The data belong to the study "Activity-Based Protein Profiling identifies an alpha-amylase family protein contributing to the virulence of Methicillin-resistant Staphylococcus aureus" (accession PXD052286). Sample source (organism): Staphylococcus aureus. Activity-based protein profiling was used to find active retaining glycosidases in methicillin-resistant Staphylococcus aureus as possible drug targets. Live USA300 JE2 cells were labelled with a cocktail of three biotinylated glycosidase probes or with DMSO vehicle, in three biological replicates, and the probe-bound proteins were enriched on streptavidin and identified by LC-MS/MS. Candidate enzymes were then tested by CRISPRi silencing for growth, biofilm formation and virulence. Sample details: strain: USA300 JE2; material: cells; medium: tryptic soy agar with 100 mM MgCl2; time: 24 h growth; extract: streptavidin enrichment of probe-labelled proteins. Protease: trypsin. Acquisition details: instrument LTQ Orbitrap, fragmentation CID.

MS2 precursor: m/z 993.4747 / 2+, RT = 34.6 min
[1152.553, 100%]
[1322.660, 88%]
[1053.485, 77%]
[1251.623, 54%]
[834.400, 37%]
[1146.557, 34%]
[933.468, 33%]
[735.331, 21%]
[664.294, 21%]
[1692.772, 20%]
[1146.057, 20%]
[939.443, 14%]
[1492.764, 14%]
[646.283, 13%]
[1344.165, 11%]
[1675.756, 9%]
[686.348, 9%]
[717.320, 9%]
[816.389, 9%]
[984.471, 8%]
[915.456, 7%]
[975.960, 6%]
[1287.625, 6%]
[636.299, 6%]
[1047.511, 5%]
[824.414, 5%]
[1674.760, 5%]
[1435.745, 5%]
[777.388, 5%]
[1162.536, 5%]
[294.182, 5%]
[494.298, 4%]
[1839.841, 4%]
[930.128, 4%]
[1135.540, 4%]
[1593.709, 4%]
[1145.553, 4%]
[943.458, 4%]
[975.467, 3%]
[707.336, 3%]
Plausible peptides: {"GYDSAGIAVVNDDNTTVFK": "almost certain"}
Error: -1.5 ppm | Intensity explained: 84% | Stretches of unproven order: G1-A5, D13-T15
Assigned peaks: 1152.553 [y10]; 1322.660 [y12]; 1053.485 [y9]; 1251.623 [y11]; 834.400 [b9]; 933.468 [b10]; 735.331 [b8]; 664.294 [b7]; 1692.772 [b17]; 939.443 [y8]; 1492.764 [y14]; 646.283 [b7-18]; 1675.756 [b17-17]; 717.320 [b8-18]; 816.389 [b9-18]; 984.471 [p-18(2+)]; 915.456 [b10-18]; 636.299 [a7]; 1047.511 [b11]; 824.414 [y7]; 1674.760 [b17-18]; 1435.745 [y13]; 1162.536 [b12]; 294.182 [y2]; 494.298 [y4]; 1839.841 [b18]; 1593.709 [b16]; 707.336 [a8]